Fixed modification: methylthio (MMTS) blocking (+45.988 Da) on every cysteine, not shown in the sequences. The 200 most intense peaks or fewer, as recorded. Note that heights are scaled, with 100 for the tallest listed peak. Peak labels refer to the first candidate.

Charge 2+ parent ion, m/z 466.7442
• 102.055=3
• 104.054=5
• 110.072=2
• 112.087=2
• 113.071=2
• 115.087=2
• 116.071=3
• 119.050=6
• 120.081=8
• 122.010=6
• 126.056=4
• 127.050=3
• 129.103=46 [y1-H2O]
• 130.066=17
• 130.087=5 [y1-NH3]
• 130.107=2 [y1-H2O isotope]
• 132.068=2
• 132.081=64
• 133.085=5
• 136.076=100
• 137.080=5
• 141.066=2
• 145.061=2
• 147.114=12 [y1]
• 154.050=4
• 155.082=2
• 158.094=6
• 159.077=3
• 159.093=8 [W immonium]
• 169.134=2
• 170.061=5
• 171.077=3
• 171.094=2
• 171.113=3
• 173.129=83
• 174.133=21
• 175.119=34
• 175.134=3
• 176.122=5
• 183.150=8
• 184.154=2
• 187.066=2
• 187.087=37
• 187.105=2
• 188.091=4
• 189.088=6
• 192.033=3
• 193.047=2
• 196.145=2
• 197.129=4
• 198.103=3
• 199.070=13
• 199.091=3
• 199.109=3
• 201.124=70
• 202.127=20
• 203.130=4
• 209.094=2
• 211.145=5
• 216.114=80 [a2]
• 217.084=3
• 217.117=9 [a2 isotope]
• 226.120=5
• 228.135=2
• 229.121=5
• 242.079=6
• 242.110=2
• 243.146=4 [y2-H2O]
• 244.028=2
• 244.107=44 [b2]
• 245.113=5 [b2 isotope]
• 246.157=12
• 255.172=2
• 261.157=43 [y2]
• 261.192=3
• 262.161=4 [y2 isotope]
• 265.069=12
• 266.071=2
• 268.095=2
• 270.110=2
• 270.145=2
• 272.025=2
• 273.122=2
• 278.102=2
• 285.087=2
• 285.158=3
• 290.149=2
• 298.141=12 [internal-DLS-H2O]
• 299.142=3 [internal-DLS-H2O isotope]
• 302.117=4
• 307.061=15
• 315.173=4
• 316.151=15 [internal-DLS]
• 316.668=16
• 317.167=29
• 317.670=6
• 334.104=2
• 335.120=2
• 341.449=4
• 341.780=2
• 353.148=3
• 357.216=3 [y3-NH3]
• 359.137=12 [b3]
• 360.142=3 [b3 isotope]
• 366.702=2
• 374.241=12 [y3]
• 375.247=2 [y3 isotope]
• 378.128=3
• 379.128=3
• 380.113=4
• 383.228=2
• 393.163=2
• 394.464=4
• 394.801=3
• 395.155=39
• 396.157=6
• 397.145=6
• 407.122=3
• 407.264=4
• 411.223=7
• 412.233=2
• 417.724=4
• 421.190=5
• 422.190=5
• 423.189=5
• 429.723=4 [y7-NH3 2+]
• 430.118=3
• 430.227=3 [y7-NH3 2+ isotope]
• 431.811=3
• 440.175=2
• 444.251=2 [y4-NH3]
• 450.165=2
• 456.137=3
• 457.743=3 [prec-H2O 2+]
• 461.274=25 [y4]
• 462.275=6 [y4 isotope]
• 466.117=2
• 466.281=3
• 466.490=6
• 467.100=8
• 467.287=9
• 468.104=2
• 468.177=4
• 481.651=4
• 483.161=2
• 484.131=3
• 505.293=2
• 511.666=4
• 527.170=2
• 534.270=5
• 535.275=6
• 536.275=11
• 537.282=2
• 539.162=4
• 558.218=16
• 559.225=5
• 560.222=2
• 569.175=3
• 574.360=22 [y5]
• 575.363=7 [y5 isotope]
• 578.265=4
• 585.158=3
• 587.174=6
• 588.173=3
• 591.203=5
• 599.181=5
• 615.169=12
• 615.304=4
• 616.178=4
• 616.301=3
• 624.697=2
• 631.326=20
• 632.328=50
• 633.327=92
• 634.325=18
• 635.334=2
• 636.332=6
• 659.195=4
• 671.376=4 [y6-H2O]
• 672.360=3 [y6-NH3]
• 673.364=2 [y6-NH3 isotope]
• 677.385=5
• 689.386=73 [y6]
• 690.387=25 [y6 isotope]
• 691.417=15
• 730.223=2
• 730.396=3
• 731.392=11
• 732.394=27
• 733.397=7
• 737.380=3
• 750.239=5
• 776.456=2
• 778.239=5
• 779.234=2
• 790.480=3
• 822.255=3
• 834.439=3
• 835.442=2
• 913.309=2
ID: GWDLSINK - 99%
PTMs: none
Monoisotopic mass: 931.4763 Da
Explained intensity: 27%
Bonds covered: 6 of 7
Source protein: Casein kinase I homolog 2 (YCK2, P23292)
Location: 367-374
Taxon: Saccharomyces cerevisiae
Order not fixed by the main ion series: G1-W2

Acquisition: Sampled organism(s): Saccharomyces cerevisiae. Sample conditions: material: mitochondria; method: Orbitrap Exploris 480, DDA positive mode. The peptides come from proteins digested with trypsin.